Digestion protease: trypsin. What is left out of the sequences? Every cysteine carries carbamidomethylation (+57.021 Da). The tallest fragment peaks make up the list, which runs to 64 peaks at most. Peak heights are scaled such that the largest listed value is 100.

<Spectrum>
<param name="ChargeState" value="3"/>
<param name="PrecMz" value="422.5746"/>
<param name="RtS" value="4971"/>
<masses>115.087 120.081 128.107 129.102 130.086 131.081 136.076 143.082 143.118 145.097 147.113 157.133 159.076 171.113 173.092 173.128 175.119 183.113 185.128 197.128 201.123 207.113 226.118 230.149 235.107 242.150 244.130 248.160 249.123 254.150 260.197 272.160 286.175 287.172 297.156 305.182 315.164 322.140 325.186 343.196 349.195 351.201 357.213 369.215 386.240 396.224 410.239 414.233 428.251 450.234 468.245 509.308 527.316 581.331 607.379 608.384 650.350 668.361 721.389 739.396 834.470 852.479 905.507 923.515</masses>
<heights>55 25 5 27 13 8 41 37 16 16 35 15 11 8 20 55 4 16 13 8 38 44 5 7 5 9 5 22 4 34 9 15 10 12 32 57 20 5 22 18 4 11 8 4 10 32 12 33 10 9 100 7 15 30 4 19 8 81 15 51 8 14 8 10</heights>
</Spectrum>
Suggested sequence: AAVTALASLYGTK (confidence 99%)
Molecular formula: C57H96N14O18
Monoisotopic mass: 1264.7027 Da
Error: -0.6 ppm
Explained intensity: 82%
Organism: Homo sapiens
Stretches of unproven order: none
Explained peaks: 115.087 a2 | 129.102 y1-H2O | 130.086 y1-NH3 | 131.081 AS-CO internal | 136.076 immonium Y | 143.082 b2 | 143.118 AV-CO internal | 145.097 TA-CO internal | 147.113 y1 | 157.133 AL-CO internal | 159.076 AS internal | 171.113 AV internal | 173.092 TA internal | 173.128 VT-CO internal | 183.113 VT-H2O internal | 185.128 AL internal | 201.123 VT internal | 230.149 y2-H2O | 242.150 b3 | 248.160 y2 | 254.150 AVT-H2O internal | 272.160 AVT internal | 286.175 TAL internal | 287.172 y3-H2O | 305.182 y3 | 322.140 YGT internal | 325.186 b4-H2O | 343.196 b4 | 357.213 TALA internal | 386.240 a5 | 396.224 b5-H2O | 414.233 b5 | 450.234 y4-H2O | 468.245 y4 | 509.308 b6-H2O | 527.316 b6 | 581.331 y5 | 650.350 y6-H2O | 668.361 y6 | 721.389 y7-H2O | 739.396 y7 | 834.470 y8-H2O | 852.479 y8 | 905.507 y9-H2O | 923.515 y9